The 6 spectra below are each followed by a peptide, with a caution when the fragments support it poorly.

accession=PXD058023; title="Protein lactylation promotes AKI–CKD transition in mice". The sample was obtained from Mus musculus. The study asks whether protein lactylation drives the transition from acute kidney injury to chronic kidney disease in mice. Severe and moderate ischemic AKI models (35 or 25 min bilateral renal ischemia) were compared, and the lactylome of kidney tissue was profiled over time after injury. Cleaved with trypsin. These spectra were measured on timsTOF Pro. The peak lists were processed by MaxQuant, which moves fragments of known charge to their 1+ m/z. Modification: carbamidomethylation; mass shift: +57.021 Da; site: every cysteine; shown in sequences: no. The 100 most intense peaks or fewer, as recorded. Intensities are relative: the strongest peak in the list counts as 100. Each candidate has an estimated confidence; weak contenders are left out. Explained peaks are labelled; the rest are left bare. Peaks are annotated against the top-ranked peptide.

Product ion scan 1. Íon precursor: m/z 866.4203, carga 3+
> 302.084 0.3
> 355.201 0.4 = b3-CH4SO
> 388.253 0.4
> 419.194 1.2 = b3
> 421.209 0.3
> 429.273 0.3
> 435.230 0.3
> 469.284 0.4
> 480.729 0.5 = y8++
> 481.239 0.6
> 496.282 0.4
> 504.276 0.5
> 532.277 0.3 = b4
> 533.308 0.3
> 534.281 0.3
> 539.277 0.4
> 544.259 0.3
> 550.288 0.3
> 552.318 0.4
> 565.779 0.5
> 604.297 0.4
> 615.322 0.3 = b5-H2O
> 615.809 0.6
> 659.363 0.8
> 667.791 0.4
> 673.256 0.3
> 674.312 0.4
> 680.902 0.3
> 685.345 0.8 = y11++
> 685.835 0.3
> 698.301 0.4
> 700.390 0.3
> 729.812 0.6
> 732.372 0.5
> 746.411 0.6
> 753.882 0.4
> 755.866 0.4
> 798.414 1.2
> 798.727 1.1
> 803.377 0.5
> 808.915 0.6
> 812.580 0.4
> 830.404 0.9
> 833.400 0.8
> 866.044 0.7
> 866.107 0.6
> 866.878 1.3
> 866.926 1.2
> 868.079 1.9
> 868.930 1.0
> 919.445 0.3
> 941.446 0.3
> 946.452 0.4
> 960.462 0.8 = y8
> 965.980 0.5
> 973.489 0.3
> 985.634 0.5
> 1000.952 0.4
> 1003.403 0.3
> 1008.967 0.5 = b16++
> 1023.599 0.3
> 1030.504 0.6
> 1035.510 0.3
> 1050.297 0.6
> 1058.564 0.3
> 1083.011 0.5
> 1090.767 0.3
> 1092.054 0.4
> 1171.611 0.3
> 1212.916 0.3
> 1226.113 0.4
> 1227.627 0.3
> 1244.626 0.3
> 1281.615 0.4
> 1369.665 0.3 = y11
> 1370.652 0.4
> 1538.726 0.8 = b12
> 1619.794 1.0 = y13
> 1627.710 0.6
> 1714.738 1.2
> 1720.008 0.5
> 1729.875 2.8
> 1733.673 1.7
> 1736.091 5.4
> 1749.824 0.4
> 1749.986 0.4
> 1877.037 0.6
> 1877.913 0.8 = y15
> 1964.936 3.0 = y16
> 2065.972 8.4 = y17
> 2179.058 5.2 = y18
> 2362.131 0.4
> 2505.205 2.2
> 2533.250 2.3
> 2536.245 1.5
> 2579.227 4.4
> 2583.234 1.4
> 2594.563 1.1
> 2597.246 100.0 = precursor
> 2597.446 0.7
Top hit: M(ox)GK(hib)ITSEELHYFVQNHFTSAR (prob. 40%)

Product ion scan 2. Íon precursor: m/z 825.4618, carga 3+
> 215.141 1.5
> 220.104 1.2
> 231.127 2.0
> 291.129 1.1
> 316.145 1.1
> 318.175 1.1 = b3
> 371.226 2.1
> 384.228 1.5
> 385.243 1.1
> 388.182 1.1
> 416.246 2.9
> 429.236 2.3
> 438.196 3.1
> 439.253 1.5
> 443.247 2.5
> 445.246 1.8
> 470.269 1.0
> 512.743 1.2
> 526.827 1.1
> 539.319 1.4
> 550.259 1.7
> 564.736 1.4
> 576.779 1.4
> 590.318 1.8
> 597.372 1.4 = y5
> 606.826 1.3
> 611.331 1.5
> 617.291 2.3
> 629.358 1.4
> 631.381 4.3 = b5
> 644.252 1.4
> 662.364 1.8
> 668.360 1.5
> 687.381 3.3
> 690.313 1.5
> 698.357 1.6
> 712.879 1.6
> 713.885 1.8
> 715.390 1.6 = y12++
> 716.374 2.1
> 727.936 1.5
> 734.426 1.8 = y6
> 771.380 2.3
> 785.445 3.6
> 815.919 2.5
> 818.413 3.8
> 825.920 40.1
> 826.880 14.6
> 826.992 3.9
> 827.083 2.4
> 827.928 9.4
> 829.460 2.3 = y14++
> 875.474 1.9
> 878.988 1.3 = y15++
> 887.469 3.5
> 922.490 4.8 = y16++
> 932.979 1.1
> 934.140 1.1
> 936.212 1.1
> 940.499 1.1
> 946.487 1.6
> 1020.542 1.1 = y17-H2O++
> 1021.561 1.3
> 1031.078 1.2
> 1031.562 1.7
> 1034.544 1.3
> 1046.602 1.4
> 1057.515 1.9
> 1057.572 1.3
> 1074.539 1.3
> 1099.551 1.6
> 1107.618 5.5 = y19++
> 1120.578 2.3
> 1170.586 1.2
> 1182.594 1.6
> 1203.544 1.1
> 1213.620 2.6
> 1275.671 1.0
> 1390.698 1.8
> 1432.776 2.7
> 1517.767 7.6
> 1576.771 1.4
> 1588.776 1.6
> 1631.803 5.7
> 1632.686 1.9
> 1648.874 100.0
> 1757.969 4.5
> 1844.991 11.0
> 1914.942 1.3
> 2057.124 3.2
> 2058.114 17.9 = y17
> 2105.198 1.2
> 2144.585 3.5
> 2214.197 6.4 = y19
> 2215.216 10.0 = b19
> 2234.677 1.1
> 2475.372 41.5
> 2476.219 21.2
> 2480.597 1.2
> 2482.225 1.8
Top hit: FIGVK(hib)SVEVPEELQVHSHLLK (prob. 90%)
Modified residues: hydroxyisobutyrylation on K5
Theoretical neutral mass: 2473.3581 Da

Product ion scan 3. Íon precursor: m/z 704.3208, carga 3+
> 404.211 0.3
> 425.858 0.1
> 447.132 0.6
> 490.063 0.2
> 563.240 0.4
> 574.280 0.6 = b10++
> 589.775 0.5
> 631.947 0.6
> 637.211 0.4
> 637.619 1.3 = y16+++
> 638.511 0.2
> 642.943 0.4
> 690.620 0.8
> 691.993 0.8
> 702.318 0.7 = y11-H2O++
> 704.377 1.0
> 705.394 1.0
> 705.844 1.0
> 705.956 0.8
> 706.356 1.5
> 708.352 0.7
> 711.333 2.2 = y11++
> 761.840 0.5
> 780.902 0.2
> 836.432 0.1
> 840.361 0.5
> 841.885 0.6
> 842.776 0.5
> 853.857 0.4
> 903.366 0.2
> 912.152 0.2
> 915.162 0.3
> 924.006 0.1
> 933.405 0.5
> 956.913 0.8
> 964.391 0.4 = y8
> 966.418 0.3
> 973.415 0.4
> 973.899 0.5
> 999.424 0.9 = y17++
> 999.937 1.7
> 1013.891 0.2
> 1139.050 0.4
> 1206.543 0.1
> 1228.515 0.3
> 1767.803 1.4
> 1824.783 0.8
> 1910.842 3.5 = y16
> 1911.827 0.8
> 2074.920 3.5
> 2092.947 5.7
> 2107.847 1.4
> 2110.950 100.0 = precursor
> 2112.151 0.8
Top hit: LSSGSEEDK(hib)KEEDSDEIK (prob. 20%); LSSGSEEDKK(hib)EEDSDEIK (prob. 15%)

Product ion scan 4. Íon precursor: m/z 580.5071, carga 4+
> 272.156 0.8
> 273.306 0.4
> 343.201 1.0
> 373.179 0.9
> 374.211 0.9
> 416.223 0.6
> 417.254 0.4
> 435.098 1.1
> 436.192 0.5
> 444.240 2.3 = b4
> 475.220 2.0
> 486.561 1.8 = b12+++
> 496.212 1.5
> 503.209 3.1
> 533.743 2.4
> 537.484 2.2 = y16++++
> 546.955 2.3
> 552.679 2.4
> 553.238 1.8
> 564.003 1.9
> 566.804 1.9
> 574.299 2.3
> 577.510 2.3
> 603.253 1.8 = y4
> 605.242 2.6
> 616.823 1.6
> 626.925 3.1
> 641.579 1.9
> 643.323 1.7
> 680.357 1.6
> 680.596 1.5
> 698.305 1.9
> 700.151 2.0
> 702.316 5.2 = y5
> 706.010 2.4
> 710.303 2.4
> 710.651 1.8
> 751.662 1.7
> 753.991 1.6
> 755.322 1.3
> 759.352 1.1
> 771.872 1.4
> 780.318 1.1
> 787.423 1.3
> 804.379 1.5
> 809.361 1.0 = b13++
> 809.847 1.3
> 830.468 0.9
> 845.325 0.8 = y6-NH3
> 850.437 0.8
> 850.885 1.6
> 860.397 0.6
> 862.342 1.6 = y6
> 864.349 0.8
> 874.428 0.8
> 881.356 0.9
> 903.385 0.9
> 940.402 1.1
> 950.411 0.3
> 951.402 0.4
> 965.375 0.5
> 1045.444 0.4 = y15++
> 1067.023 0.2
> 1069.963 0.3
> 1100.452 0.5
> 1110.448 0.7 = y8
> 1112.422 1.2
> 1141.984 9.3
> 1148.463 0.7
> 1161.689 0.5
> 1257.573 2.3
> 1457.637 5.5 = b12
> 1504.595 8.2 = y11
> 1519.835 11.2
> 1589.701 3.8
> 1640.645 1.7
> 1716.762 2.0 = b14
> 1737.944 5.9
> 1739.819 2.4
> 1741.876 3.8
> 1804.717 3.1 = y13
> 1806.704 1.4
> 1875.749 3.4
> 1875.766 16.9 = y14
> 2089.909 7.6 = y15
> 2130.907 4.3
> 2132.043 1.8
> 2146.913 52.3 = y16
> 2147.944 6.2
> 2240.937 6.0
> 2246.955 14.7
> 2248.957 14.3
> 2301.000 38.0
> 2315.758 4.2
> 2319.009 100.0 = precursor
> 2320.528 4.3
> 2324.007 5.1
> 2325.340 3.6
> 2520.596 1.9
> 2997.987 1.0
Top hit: ATGK(hib)AYHPHCFTCVMCHR (prob. 40%)

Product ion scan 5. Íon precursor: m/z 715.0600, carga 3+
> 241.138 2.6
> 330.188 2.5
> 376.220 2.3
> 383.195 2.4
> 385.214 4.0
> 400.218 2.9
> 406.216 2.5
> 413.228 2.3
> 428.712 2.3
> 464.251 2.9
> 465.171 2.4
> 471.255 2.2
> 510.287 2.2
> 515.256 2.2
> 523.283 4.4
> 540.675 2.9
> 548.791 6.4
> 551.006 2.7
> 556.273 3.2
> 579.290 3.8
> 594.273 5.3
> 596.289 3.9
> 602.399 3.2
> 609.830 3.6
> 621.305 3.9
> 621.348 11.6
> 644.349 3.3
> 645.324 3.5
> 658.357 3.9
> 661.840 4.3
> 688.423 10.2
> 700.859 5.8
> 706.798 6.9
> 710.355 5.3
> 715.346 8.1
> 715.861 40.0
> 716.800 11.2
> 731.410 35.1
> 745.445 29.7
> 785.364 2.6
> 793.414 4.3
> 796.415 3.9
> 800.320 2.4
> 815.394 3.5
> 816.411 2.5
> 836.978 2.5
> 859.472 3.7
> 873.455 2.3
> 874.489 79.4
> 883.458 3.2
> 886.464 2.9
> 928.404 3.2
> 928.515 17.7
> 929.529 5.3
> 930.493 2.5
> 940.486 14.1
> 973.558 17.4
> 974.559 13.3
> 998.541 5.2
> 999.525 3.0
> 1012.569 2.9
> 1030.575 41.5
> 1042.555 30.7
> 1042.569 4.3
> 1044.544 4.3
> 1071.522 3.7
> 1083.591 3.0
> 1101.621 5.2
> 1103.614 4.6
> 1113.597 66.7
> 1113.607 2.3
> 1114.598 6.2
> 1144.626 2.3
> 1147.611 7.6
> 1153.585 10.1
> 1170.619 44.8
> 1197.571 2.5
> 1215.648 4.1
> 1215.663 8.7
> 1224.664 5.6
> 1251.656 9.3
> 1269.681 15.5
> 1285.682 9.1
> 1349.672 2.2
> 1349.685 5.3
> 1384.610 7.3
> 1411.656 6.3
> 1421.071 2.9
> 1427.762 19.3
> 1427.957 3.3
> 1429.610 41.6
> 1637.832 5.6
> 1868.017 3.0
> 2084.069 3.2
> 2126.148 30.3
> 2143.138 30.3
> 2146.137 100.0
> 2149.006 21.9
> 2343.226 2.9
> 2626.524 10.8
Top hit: no confident match

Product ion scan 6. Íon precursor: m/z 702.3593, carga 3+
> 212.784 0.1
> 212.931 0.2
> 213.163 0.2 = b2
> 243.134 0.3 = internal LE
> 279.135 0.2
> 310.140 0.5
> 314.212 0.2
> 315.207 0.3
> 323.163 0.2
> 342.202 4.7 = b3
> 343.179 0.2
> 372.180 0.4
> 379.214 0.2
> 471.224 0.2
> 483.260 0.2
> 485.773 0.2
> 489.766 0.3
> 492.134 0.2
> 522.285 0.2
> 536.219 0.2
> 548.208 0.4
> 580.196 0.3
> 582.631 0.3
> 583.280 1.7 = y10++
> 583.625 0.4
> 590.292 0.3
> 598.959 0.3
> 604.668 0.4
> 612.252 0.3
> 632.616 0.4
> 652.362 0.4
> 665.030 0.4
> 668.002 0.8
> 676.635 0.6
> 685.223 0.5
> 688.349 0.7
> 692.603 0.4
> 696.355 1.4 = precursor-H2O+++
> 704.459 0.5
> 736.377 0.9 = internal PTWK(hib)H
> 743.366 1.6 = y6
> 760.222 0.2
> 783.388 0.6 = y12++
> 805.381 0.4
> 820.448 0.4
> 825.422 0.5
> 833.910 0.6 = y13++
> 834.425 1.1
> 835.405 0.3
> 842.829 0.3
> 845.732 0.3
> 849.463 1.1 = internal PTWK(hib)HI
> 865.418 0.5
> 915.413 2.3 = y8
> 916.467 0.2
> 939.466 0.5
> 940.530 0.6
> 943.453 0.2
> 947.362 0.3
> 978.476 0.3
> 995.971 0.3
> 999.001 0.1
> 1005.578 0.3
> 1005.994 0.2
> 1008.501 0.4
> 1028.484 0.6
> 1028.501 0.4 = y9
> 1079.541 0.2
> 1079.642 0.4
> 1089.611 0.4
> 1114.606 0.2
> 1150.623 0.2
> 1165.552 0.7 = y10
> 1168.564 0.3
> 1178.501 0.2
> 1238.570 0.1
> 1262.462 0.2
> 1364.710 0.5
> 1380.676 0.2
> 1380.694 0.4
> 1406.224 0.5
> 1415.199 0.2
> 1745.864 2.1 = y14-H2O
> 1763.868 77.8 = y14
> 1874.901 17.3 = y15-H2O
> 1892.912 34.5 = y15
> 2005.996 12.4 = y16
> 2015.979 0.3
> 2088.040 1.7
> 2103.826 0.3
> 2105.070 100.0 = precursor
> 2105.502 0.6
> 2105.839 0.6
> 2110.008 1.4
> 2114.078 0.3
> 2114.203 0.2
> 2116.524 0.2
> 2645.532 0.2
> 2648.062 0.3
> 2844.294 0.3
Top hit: VLEPTWK(hib)HIGDGCHLTR (prob. 35%)